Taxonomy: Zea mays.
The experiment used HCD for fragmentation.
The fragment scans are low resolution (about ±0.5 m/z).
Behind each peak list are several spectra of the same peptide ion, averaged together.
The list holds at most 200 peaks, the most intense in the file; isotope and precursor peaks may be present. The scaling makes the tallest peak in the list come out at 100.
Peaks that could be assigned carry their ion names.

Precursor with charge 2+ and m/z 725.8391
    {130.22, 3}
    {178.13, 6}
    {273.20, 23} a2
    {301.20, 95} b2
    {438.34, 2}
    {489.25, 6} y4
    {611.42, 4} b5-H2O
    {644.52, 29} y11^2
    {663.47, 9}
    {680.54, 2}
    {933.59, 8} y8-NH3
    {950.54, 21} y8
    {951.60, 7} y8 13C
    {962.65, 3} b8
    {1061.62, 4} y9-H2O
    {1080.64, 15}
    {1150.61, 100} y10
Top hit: YHAEQYGLQDAR
Match probability: 90%
Mods: none | Calculated mass: 1449.6637 Da | Explained intensity: 89% | Cleavages seen: 4 of 11 | Order not shown by the fragments: A3-E4, Q5-L8, Q9-R12